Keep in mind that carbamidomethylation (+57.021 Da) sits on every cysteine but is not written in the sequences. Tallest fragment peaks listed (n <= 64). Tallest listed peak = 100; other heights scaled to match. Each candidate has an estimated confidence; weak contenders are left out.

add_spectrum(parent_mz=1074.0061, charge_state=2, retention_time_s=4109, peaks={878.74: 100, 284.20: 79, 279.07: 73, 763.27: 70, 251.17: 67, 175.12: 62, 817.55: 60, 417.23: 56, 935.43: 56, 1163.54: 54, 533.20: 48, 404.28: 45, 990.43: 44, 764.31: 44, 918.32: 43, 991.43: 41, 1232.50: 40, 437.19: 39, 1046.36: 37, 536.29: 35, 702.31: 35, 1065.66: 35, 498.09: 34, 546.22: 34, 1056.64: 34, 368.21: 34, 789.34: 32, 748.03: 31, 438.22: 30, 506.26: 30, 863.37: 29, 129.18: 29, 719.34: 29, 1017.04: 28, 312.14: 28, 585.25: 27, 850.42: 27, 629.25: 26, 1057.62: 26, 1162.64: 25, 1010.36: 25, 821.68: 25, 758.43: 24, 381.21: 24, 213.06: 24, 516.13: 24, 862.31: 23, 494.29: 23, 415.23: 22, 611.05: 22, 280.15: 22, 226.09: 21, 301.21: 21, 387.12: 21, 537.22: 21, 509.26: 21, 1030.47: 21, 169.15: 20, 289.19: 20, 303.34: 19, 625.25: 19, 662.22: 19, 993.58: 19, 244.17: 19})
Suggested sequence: DYLGGFGFQGDKVTEETQR - confident
PTMs: none
Chemical formula: C94H139N25O33
Theoretical neutral mass: 2145.9967 Da
Precursor error: +0.4 ppm
Explained intensity: 34%
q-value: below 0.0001
Observed mass: 2145.998 Da
Residues the ladder does not order: D1-Y2, L3-G5, F8-Q9, G10-D11, T17-Q18
What each peak is:
  175.12 y1
  251.17 a2
  279.07 b2
  387.12 y3-NH3
  404.28 y3
  506.26 b5
  516.13 y4-NH3
  533.20 y4
  625.25 a6
  662.22 y5
  719.34 y12++
  748.03 y13++
  763.27 y6
  764.31 y6 M+1
  821.68 y14++
  862.31 y7
  935.43 y17++
  990.43 y8
  1162.64 y10

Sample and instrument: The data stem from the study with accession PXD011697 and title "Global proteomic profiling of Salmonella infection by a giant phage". Taxon: Salmonella phage SPN3US. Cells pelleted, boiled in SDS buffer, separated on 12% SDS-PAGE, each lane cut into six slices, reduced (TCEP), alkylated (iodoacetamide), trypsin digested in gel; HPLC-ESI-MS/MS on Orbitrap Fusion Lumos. Recorded for this sample: material: cells; medium: M9CA medium with glucose. Peptides were produced with trypsin as the protease. The experiment used Orbitrap Fusion Lumos as its mass spectrometer. Fragment tolerance: 0.5 m/z.